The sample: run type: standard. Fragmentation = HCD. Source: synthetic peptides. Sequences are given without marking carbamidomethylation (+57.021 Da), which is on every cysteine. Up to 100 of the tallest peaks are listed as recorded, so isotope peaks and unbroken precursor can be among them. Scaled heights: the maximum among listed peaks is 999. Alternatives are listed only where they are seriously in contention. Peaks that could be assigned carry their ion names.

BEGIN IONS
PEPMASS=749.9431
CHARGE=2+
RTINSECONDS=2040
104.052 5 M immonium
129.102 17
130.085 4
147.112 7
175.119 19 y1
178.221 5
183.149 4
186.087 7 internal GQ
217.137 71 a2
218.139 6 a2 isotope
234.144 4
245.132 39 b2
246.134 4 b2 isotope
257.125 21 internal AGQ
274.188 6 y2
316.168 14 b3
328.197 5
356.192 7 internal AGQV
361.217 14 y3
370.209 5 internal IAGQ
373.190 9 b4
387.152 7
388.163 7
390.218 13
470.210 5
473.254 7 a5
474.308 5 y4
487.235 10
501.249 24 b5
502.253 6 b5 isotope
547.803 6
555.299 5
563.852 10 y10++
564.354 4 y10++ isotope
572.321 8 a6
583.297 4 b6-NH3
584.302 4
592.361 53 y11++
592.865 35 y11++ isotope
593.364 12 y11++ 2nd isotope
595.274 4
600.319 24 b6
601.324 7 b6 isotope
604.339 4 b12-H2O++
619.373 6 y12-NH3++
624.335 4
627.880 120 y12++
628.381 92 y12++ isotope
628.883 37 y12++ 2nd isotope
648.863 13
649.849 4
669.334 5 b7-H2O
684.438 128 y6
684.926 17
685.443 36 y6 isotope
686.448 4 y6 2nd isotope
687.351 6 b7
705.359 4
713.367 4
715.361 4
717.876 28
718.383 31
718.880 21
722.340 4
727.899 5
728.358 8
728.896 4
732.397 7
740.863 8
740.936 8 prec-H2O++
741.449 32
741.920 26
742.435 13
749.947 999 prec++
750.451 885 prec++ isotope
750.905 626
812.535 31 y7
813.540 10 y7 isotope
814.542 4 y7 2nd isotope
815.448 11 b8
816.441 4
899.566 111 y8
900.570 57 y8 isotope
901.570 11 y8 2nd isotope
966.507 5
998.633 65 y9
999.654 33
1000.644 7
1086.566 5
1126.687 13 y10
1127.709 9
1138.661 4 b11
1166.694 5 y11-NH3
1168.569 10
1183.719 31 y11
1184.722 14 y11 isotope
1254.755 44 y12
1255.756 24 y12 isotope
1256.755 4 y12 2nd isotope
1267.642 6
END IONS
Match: MIAGQVSKPLLSVR, near certain
Molecular formula: C66H119N19O18S | Calculated monoisotopic mass: 1497.8701 Da | Cleavages seen: 11 of 13 | Measured neutral mass: 1497.872 Da | Residues the ladder does not order: M1-I2, P9-L10